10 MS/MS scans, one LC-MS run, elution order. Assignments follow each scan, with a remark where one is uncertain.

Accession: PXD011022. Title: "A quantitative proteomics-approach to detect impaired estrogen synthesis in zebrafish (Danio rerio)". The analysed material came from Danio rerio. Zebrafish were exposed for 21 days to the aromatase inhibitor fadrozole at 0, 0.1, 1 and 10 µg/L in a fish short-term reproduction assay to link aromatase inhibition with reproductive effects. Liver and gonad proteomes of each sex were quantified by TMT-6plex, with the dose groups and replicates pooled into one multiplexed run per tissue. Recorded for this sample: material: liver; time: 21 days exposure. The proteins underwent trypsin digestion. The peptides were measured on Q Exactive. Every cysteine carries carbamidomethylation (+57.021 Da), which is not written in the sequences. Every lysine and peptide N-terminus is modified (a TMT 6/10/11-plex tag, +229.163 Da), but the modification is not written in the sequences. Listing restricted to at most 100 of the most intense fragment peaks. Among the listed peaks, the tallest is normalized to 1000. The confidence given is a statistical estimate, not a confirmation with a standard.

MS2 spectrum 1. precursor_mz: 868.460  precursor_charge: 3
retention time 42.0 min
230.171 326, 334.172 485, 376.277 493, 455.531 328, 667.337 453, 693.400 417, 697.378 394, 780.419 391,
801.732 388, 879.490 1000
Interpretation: GEHNIVINEGTEQFITSEK
Match probability: 90%
Elemental formula: C108[13C]8H185N27[15N]2O38 | Calculated monoisotopic mass: 2602.3644 Da | Bond coverage: 5 of 18 | Precursor neutral mass: 2602.358 Da | Residues whose order the peaks leave open: G1-N4, I7-I15, T16-E18
Assignments: y_1 +K (376.277), y_4 +TSE (693.400), b_4 (667.337), b_4²⁺ (334.172), b_5 +I (780.419), b_6 +V (879.490), intact tag (230.171)

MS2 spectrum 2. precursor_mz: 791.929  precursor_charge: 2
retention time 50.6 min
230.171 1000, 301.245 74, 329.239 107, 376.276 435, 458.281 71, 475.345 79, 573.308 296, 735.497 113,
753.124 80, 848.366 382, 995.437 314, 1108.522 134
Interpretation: VEDCDFLVK
Match probability: 99%
Elemental formula: C65[13C]8H117N13[15N]2O21S | Calculated monoisotopic mass: 1581.8478 Da | Bond coverage: 7 of 8 | Precursor neutral mass: 1581.843 Da | Residues whose order the peaks leave open: C4-D5
Assignments: y_1 +K (376.276), y_2 +V (475.345), y_4 +FL (735.497), b_1 +V (329.239), b_2 +E (458.281), b_3 +D (573.308), b_5 +CD (848.366), b_6 +F (995.437), b_7 +L (1108.522), a_1 (301.245), intact tag (230.171)

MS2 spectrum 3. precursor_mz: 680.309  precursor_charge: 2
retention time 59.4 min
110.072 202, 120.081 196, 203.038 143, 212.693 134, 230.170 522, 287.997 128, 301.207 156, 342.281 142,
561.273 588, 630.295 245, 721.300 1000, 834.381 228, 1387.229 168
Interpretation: SEDCLCTVF
Match probability: 60%
Precursor neutral mass: 1358.603 Da
Assignments: b_3 +SED (561.273), b_4 +C (721.300), b_5 +L (834.381), Imm-F (120.081), intact tag (230.170)

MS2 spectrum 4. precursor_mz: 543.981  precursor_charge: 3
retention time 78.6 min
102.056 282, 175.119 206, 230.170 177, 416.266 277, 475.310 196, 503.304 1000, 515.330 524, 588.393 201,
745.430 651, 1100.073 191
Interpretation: VSSLEEQLVQLR
Match probability: 90%
Elemental formula: C68[13C]4H125N18[15N]O23 | Calculated monoisotopic mass: 1628.9300 Da | Bond coverage: 4 of 11 | Precursor neutral mass: 1628.921 Da | Residues whose order the peaks leave open: V1-S3, L4-E5, E6-L8, V9-L11
Assignments: y_1 +R (175.119), y_4 +VQL (515.330), b_3 +VSS (503.304), b_5 +LE (745.430), a_3 (475.310), Imm-E (102.056), intact tag (230.170)

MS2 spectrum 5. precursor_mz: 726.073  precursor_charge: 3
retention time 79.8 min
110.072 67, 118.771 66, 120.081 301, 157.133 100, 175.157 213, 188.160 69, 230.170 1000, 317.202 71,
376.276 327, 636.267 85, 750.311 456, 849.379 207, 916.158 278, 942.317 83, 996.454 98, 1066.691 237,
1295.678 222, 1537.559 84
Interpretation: DMCNVFLPIIKPGGR at M+1
Match probability: 90%
Elemental formula: C92[13C]8H165N23[15N]2O24S2 | Calculated monoisotopic mass: 2174.2110 Da | Bond coverage: 5 of 14 | Precursor neutral mass: 2175.197 Da (M+1 peak) | Residues whose order the peaks leave open: D1-C3, P8-R15
Assignments: y_8 (1066.691), b_3 +DMC (636.267), b_4 +N (750.311), b_5 +V (849.379), b_6 +F (996.454), a_1 (317.202), Imm-F (120.081), intact tag (230.170)

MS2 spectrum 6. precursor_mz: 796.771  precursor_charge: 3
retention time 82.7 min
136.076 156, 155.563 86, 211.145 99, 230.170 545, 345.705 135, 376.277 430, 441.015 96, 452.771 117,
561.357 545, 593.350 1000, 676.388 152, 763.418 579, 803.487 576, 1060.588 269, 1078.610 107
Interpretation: SYIPLTSSIYASISN[+0.9840]GQK
Match probability: 90%
Elemental formula: C102[13C]8H176N22[15N]2O34 | Calculated monoisotopic mass: 2387.2990 Da | Bond coverage: 7 of 17 | Precursor neutral mass: 2387.291 Da | Residues whose order the peaks leave open: S1-I3, P4-L5, T6-S8, I9-I13, G16-Q17
Assignments: y_1 +K (376.277), y_3 +GQ (561.357), y_4 +N[+0.9840] (676.388), y_5 +S (763.418), b_3 +SYI (593.350), b_5 +PL (803.487), b_8 +TSS (1078.610), b_8-H2O (1060.588), int IP (211.145), Imm-Y (136.076), intact tag (230.170)

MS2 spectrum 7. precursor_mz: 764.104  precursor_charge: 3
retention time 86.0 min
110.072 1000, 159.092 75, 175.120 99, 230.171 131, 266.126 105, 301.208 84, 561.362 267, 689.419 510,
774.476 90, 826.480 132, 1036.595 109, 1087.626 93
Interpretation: AFLQHVISQHQDLLAAIR at M+1
Match probability: 90%
Elemental formula: C101[13C]4H170N29[15N]O27 | Calculated monoisotopic mass: 2288.2956 Da | Bond coverage: 6 of 17 | Precursor neutral mass: 2289.290 Da (M+1 peak) | Residues whose order the peaks leave open: F2-L3, V6-Q9, H10-I17
Assignments: y_1 +R (175.120), y_9 (1036.595), b_1 +A (301.208), b_3 +FL (561.362), b_4 +Q (689.419), b_5 +H (826.480), int QH (266.126), Imm-H (110.072), intact tag (230.171)

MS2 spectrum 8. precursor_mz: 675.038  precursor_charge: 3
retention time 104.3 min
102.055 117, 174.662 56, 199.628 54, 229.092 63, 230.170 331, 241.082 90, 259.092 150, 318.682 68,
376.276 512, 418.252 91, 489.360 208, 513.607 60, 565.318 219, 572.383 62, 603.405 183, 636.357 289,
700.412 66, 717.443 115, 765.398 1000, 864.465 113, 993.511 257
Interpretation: TSFAEVEEAINNIK
Match probability: 99%
Elemental formula: C84[13C]8H149N19[15N]2O29 | Calculated monoisotopic mass: 2022.1039 Da | Bond coverage: 10 of 13 | Precursor neutral mass: 2022.092 Da | Residues whose order the peaks leave open: T1-S2, E8-I10
Assignments: y_1 +K (376.276), y_2 +I (489.360), y_3 +N (603.405), y_4 +N (717.443), b_2 +TS (418.252), b_3 +F (565.318), b_4 +A (636.357), b_5 +E (765.398), b_6 +V (864.465), b_7 +E (993.511), int NN (229.092), int EE-H2O (241.082), int EE (259.092), Imm-E (102.055), intact tag (230.170)

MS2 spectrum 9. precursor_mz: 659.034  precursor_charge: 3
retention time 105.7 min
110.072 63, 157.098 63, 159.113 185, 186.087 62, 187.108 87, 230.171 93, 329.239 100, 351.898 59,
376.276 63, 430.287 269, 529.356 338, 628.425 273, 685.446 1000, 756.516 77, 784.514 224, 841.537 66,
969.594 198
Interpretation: VTVVGVGQVGMACAVSVL
Match probability: 90%
Elemental formula: C83[13C]4H152N21[15N]O25S2 | Calculated monoisotopic mass: 1974.0845 Da | Bond coverage: 8 of 17 | Precursor neutral mass: 1974.080 Da | Residues whose order the peaks leave open: V9-L18
Assignments: b_1 +V (329.239), b_2 +T (430.287), b_3 +V (529.356), b_4 +V (628.425), b_5 +G (685.446), b_6 +V (784.514), b_7 +G (841.537), b_8 +Q (969.594), a_6 (756.516), int VG (157.098), int VS-CO (159.113), int GQ (186.087), int VS (187.108), intact tag (230.171)

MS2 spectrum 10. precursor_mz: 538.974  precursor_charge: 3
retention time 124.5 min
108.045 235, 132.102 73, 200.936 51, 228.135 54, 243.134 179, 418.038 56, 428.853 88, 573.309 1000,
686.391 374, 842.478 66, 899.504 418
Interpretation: IDDLVGGLAALSEL
Match probability: 90%
Elemental formula: C69[13C]4H124N15[15N]O24 | Calculated monoisotopic mass: 1613.9079 Da | Bond coverage: 5 of 13 | Precursor neutral mass: 1613.900 Da | Residues whose order the peaks leave open: I1-D3, V5-G6, L8-E13
Assignments: y_1 +L (132.102), b_3 +IDD (573.309), b_4 +L (686.391), b_6 +VG (842.478), b_7 +G (899.504), y_2-H2O (243.134), int GGL (228.135)